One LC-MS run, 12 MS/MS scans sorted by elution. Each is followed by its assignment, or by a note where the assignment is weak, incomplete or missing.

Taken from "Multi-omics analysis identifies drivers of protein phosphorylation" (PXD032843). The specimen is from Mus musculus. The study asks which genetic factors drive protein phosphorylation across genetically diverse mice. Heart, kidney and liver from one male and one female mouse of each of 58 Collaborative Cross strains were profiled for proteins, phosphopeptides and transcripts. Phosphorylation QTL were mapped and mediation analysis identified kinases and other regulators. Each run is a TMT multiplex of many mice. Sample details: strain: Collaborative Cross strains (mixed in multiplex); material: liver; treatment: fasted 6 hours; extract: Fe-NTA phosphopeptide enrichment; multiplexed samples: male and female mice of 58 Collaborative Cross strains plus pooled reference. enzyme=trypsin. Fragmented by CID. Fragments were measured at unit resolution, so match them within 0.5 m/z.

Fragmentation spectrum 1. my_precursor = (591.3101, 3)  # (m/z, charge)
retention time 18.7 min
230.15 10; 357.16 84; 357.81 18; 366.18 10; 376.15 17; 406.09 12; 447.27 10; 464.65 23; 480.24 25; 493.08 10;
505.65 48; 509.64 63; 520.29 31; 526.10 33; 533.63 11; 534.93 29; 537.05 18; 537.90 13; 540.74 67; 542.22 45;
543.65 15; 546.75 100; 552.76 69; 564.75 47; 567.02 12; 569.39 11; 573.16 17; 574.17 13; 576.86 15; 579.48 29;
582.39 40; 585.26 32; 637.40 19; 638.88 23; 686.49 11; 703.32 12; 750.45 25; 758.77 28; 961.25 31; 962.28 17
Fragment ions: 357.16 -> b(3)-H3PO4^2 | 406.09 -> b(4)-H3PO4^2 or b(3)^2 | 505.65 -> b(5)^2 | 520.29 -> b(6)-H3PO4^2 | 564.75 -> y(9)^2 | 569.39 -> b(6)^2 | 585.26 -> precursor-H2O^3 | 637.40 -> b(8)-H3PO4^2 | 686.49 -> b(8)^2 | 750.45 -> b(10)-H3PO4^2 | 961.25 -> y(8) | 962.28 -> y(8) M+1
Sequences that fit:
1) [TMT6plex]-K[TMT6plex]GS[Phospho]PTQAYPER: 98%

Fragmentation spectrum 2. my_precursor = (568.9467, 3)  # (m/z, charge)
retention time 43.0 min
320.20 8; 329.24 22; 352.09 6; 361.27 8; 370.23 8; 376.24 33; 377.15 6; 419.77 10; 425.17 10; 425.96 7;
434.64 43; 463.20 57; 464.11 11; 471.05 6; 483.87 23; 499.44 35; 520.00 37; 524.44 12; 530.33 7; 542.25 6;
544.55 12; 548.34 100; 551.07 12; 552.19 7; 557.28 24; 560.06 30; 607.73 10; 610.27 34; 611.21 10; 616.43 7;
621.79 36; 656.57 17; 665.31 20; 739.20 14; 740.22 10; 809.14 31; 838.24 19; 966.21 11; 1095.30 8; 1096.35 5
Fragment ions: 370.23 -> y(4)^2 | 376.24 -> y(1) | 377.15 -> y(1) M+1 | 419.77 -> b(6)^2 | 425.17 -> y(5)-H2O^2 | 434.64 -> y(5)^2 or b(7)-H3PO4^2 | 463.20 -> y(2) | 464.11 -> y(2) M+1 | 483.87 -> b(7)^2 | 499.44 -> b(8)-H3PO4^2 | 548.34 -> b(8)^2 | 610.27 -> y(3) | 611.21 -> y(3) M+1 | 616.43 -> b(10)-H3PO4^2 | 621.79 -> b(9)^2 | 665.31 -> b(10)^2 | 739.20 -> y(4) or a(5) | 838.24 -> b(6) | 966.21 -> b(7) | 1095.30 -> b(8) | 1096.35 -> b(8) M+1
Sequences that fit:
1) [TMT6plex]-ESGS[Phospho]PAQEFSK[TMT6plex]: 85%
2) [TMT6plex]-ES[Phospho]GSPAQEFSK[TMT6plex]: 15%

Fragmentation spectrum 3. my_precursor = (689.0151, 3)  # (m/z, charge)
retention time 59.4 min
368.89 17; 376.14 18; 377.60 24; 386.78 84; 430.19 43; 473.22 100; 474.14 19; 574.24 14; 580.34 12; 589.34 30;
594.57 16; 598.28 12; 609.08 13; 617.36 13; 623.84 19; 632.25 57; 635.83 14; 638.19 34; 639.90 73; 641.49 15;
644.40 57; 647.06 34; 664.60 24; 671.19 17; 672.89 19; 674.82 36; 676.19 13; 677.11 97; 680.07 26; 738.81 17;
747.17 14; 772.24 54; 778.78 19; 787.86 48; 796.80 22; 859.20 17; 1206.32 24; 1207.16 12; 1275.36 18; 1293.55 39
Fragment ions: 376.14 -> y(1) | 386.78 -> y(5)^2 | 430.19 -> y(6)^2 | 473.22 -> y(2) | 474.14 -> y(2) M+1 | 574.24 -> y(3) | 594.57 -> b(8)-H2O^2 | 598.28 -> b(9)-H3PO4^2 | 638.19 -> b(9)-H2O^2 | 647.06 -> b(9)^2 or b(10)-H3PO4^2 | 747.17 -> b(5)-H3PO4 | 772.24 -> y(5) | 787.86 -> b(12)-H2O^2 or y(13)-H3PO4^2 | 796.80 -> b(12)^2 or b(13)-H3PO4^2 | 859.20 -> y(6) | 1206.32 -> b(8) | 1207.16 -> b(8) M+1 | 1275.36 -> b(9)-H2O | 1293.55 -> b(9)
Sequences that fit:
1) [TMT6plex]-YSPTS[Phospho]PTYSPTTPK[TMT6plex]: 50%
2) [TMT6plex]-YS[Phospho]PTSPTYSPTTPK[TMT6plex]: 40%
3) [TMT6plex]-YSPT[Phospho]SPTYSPTTPK[TMT6plex]: 5%

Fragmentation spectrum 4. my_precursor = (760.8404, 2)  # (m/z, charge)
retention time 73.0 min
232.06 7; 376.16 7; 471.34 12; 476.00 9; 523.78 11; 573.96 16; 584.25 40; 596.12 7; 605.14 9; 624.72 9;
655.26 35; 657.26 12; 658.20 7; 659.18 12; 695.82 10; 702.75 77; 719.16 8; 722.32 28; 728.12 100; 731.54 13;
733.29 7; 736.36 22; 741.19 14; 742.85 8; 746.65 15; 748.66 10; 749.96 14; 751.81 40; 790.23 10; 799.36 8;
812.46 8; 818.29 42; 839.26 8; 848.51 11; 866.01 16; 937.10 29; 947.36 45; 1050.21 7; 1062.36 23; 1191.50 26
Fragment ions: 232.06 -> y(3)-H3PO4 | 471.34 -> b(3) | 476.00 -> y(5)-H3PO4 | 573.96 -> y(5) | 584.25 -> b(4) | 605.14 -> y(6)-H3PO4 | 655.26 -> b(5) | 751.81 -> precursor-H2O^2 | 818.29 -> b(6) | 839.26 -> y(8)-H3PO4 | 866.01 -> y(7) | 937.10 -> y(8) | 947.36 -> b(7) | 1050.21 -> y(9) | 1062.36 -> b(8) | 1191.50 -> b(9)
Sequences that fit:
1) [TMT6plex]-GIAIAYEDEGSS[Phospho]: 50%
2) [TMT6plex]-GIAIAYEDEGS[Phospho]S: 50%

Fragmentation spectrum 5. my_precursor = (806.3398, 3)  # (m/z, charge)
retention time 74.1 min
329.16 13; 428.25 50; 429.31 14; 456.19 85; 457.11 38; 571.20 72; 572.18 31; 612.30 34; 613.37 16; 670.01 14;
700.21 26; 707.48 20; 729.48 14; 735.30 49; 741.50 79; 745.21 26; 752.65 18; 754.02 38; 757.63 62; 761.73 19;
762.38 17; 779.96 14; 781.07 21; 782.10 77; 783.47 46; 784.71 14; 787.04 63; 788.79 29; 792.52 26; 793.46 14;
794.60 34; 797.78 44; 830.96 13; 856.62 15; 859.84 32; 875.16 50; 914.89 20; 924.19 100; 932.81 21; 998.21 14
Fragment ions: 329.16 -> b(1) | 428.25 -> b(2) | 429.31 -> b(2) M+1 | 456.19 -> y(4) | 571.20 -> y(5) | 572.18 -> y(5) M+1 | 700.21 -> y(6) | 745.21 -> b(11)^2 | 754.02 -> b(12)-H3PO4^2 | 757.63 -> y(13)^2 | 859.84 -> b(13)^2 | 875.16 -> b(14)-H3PO4^2 | 914.89 -> b(14)-H2O^2 | 924.19 -> b(14)^2 | 932.81 -> b(15)-H3PO4^2
Sequences that fit:
1) [TMT6plex]-VVPS[Phospho]PDSDS[Phospho]DTDLEDPSPR: 20%
2) [TMT6plex]-VVPSPDS[Phospho]DS[Phospho]DTDLEDPSPR: 20%
3) [TMT6plex]-VVPS[Phospho]PDS[Phospho]DSDTDLEDPSPR: 15%
4) [TMT6plex]-VVPSPDS[Phospho]DSDT[Phospho]DLEDPSPR: 15%

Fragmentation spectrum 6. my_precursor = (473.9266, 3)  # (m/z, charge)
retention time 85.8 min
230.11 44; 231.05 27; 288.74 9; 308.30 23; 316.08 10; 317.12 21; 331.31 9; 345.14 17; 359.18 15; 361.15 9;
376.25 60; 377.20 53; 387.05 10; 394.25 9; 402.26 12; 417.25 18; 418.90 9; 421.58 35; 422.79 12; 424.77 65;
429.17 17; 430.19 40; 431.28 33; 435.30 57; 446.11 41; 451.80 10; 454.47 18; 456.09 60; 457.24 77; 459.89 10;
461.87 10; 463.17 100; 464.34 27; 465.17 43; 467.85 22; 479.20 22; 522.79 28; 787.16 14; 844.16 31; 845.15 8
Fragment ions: 288.74 -> y(3)^2 | 308.30 -> y(4)-H2O^2 | 317.12 -> y(4)^2 | 345.14 -> b(5)-H3PO4^2 | 359.18 -> y(1)-NH3 | 376.25 -> y(1) | 394.25 -> b(5)^2 | 430.19 -> b(7)-H3PO4^2 | 463.17 -> y(2) | 464.34 -> y(2) M+1 | 479.20 -> b(7)^2 | 522.79 -> b(8)^2 | 787.16 -> b(5) | 844.16 -> b(6) | 845.15 -> b(6) M+1
Sequences that fit:
1) [TMT6plex]-VS[Phospho]SGFGLSK[TMT6plex]: 55%
2) [TMT6plex]-VSS[Phospho]GFGLSK[TMT6plex]: 45%

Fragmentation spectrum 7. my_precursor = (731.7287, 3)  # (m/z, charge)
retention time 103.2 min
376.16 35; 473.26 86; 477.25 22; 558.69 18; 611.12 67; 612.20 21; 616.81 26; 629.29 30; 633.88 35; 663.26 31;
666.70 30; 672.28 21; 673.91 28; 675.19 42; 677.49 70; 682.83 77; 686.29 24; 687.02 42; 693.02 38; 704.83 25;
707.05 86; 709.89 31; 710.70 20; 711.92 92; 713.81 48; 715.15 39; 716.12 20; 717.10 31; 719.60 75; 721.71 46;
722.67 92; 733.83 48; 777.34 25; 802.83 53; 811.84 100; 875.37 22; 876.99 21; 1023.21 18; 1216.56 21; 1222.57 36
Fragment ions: 376.16 -> y(1) | 473.26 -> y(2) | 558.69 -> y(8)-H2O^2 or y(8)-NH3^2 | 629.29 -> y(4)-H3PO4 | 677.49 -> b(10)^2 | 707.05 -> y(11)-H3PO4^2 | 733.83 -> b(11)^2 | 777.34 -> b(12)^2 | 875.37 -> y(13)-H2O^2 | 1216.56 -> b(9)
Sequences that fit:
1) [TMT6plex]-VPEQYTLVGHLSS[Phospho]PK[TMT6plex]: 95%

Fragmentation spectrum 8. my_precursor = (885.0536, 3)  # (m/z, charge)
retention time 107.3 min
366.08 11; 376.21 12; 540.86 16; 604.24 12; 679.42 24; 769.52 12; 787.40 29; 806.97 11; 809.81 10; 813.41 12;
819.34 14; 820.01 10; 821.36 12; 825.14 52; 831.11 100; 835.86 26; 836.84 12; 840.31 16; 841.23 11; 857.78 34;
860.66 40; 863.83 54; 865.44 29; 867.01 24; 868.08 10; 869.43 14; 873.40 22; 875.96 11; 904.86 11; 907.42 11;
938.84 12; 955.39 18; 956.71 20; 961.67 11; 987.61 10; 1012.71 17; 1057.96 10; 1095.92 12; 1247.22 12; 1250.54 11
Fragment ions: 540.86 -> b(8)-H3PO4^2 | 679.42 -> y(5) | 806.97 -> y(13)^2 | 938.84 -> b(14)^2 or b(15)-H3PO4^2
Sequences that fit:
1) [TMT6plex]-T[Phospho]PSADLFHYDSM[Oxidation]NAVNWGM[Oxidation]R: 20%
2) [TMT6plex]-TPS[Phospho]ADLFHYDSM[Oxidation]NAVNWGM[Oxidation]R: 15%
3) [TMT6plex]-TPSADLFHYDS[Phospho]M[Oxidation]NAVNWGM[Oxidation]R: 15%
4) [TMT6plex]-TPSADLFHY[Phospho]DSM[Oxidation]NAVNWGM[Oxidation]R: 5%

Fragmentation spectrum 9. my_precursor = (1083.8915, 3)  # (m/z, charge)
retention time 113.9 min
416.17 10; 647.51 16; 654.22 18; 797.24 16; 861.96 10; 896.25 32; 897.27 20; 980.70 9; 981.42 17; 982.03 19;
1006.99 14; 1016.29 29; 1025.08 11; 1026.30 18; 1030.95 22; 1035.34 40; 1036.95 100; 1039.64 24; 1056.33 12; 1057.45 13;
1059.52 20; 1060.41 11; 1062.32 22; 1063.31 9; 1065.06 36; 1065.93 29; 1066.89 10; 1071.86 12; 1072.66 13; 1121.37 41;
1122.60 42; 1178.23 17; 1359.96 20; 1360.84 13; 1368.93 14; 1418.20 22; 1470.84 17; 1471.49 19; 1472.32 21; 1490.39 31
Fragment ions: 416.17 -> b(1) | 654.22 -> y(5) | 797.24 -> b(5) | 896.25 -> b(6) | 897.27 -> b(6) M+1 | 1016.29 -> y(18)^2 | 1065.06 -> y(19)^2 | 1121.37 -> b(8) | 1178.23 -> y(22)-H3PO4^2 | 1359.96 -> y(25)-H2O^2 | 1368.93 -> y(25)^2 or y(26)-H3PO4^2 | 1418.20 -> y(26)^2
Sequences that fit:
1) [TMT6plex]-WPQGVVPQPPPSTPATTEITTT[Phospho]PERPR: 40%
2) [TMT6plex]-WPQGVVPQPPPST[Phospho]PATTEITTTPERPR: 10%
3) [TMT6plex]-WPQGVVPQPPPS[Phospho]TPATTEITTTPERPR: 10%
4) [TMT6plex]-WPQGVVPQPPPSTPATT[Phospho]EITTTPERPR: 5%

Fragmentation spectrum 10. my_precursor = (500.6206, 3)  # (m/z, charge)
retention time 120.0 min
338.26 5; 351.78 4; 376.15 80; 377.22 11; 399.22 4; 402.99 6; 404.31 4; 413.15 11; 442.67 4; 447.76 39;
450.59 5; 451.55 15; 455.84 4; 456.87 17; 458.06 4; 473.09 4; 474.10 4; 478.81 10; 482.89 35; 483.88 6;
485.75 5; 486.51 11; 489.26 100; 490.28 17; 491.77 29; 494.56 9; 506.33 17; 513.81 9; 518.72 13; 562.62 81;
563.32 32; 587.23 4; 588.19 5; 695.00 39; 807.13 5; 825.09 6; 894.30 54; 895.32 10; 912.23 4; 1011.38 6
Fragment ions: 338.26 -> y(4)^2 | 376.15 -> y(1) | 377.22 -> y(1) M+1 | 404.31 -> b(5)-H2O^2 | 413.15 -> b(5)^2 | 447.76 -> b(6)-H2O^2 | 456.87 -> b(6)^2 | 489.26 -> y(2) | 490.28 -> y(2) M+1 | 494.56 -> precursor-H2O^3 | 506.33 -> b(7)^2 | 513.81 -> b(8)-H3PO4^2 | 562.62 -> b(8)^2 | 588.19 -> y(3) | 894.30 -> b(6)-H2O | 895.32 -> b(6)-H2O M+1 | 912.23 -> b(6) | 1011.38 -> b(7)
Sequences that fit:
1) [TMT6plex]-SIDS[Phospho]LSVLK[TMT6plex]: 75%
2) [TMT6plex]-S[Phospho]IDSLSVLK[TMT6plex]: 20%

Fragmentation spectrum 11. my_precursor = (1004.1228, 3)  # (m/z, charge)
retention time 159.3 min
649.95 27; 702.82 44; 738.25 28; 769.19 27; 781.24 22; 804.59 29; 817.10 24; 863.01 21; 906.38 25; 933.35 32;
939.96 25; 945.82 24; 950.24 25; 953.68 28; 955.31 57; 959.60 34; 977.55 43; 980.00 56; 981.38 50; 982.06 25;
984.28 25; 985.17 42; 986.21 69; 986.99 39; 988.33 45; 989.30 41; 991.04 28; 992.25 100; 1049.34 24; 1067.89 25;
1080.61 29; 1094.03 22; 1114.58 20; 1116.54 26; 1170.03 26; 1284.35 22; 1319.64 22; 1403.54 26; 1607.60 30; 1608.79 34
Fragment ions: 702.82 -> y(12)^2 | 738.25 -> y(13)^2 | 769.19 -> y(7) or b(12)^2 | 781.24 -> b(5) | 804.59 -> b(13)^2 | 933.35 -> b(15)^2 | 955.31 -> b(7) | 981.38 -> b(16)^2 | 1049.34 -> y(9) | 1170.03 -> b(19)^2 | 1284.35 -> b(21)^2 | 1319.64 -> b(22)^2 | 1403.54 -> y(12) | 1607.60 -> b(13) | 1608.79 -> b(13) M+1
Sequences that fit:
1) [TMT6plex]-FFGEASSMTEGYAPC[Carbamidomethyl]PLS[Phospho]PDLATPR: 90%

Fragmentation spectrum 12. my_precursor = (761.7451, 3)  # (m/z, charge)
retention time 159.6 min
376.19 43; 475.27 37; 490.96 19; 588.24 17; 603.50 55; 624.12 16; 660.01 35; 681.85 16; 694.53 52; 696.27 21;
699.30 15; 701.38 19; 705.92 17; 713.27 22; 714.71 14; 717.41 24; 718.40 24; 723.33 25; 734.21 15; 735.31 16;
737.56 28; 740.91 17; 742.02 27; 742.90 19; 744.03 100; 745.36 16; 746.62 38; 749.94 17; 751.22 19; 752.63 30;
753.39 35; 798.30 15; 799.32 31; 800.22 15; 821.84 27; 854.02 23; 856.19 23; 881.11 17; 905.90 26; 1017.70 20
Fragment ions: 376.19 -> y(1) | 475.27 -> y(2) | 490.96 -> y(7)-H3PO4^2 | 588.24 -> y(3) | 603.50 -> b(8)^2 | 660.01 -> b(9)^2 | 694.53 -> b(10)-H3PO4^2 | 701.38 -> y(4) | 798.30 -> y(5) | 799.32 -> b(12)-H3PO4^2 | 856.19 -> b(13)-H3PO4^2
Sequences that fit:
1) [TMT6plex]-GIHFQDYDIS[Phospho]PLLVK[TMT6plex]: 99%